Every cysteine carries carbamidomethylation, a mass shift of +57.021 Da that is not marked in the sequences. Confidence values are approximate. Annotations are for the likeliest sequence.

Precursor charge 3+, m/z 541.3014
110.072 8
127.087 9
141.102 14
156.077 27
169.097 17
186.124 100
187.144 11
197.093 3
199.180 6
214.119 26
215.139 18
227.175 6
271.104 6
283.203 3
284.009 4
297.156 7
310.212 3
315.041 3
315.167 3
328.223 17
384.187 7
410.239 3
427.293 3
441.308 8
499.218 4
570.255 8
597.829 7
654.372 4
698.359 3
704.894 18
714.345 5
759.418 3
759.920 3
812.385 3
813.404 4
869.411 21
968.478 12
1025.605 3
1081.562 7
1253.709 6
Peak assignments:
  156.077 y1 +H
  271.104 y2 +D
  384.187 y3 +L
  499.218 y4 +D
  570.255 y5 +A
  812.385 y7 +NK
  869.411 y8 +G
  968.478 y9 +V
  1081.562 y10 +L
  597.829 y11^2 +I
  654.372 y12^2 +L
  704.894 y13^2 +T
  214.119 b2 +NV
  315.167 b3 +T
  197.093 b2-NH3
  297.156 b3-H2O
  410.239 b4-H2O
  186.124 a2
  187.144 int TL-CO
  199.180 int LI-CO
  215.139 int TL
  227.175 int LI
  310.212 int TLI-H2O
  328.223 int TLI
  427.293 int VTLI
  441.308 int TLIL
  110.072 immonium H
Suggested sequence: NVTLILVGNKADLDH [0.99]
Modifications: none
Chemical formula: C71H120N20O23
Precursor mass error: -0.7 ppm
Matched intensity: 82%
Protein: Ras-related and estrogen-regulated growth inhibitor (RERG, Q96A58)
Protein's organism: Homo sapiens
Precursor neutral mass: 1620.882 Da

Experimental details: Origin (species): Homo sapiens. Fragmentation | HCD.